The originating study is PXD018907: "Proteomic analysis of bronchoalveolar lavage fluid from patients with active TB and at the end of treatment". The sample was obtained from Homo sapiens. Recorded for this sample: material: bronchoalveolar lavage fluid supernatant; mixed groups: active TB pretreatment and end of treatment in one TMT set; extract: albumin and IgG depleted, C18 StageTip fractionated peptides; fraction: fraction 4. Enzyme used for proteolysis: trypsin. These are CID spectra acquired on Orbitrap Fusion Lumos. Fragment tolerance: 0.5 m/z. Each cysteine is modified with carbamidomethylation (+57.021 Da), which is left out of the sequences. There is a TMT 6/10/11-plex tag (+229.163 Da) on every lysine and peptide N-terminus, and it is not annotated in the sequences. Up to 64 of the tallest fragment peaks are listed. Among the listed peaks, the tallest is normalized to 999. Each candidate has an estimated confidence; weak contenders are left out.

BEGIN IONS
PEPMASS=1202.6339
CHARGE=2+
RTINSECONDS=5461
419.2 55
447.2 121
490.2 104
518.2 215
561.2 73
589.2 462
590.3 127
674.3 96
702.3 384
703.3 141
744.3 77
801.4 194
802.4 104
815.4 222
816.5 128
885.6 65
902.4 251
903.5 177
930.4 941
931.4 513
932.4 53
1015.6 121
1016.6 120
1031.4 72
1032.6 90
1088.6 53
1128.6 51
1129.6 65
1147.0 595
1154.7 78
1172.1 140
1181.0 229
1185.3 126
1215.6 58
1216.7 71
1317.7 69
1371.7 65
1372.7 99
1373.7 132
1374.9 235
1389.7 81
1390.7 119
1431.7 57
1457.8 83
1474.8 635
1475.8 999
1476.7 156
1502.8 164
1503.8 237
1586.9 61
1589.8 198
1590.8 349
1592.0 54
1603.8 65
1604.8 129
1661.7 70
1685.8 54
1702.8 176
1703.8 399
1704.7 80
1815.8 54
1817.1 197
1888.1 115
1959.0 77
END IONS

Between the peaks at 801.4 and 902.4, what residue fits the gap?
The distance between the peaks is 101.0, which fits the residue mass of threonine (T), 101.0.

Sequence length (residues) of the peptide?
Peptide length = 21 residues.

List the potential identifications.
{"GCAAILDTGTSLITGPTEEIR": "firm, 99%"}

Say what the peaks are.
930.4 b7, 1474.8 y14, 931.4 b7 M+1, 589.2 b4, 702.3 b5, 902.4 y8, 815.4 b6, 518.2 b3, 1589.8 y15, 801.4 y7, 903.5 y8 M+1, 1702.8 y16, 1502.8 b13, 703.3 b5 M+1, 1373.7 y13, 816.5 b6 M+1, 590.3 b4 M+1, 1015.6 y9, 447.2 b2, 490.2 a3, 802.4 y7 M+1, 674.3 a5, 1457.8 y14-17, 1389.7 b12, 744.3 y6, 561.2 a4, 1031.4 b8, 1603.8 b14, 1371.7 b12-18, 1586.9 b14-17, 1215.6 y11, 419.2 a2, 1815.8 y17, 1685.8 y16-17, 1088.6 b9, 1128.6 y10

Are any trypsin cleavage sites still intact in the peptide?
No site was missed.

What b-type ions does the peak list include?
b2, b3, b4, b5, b6, b7, b8, b9, b12, b13 and b14.

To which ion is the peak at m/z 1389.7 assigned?
Peak at m/z 1389.7, assigned b12: the first 12 residues (GCAAILDTGTSL), charge 1+.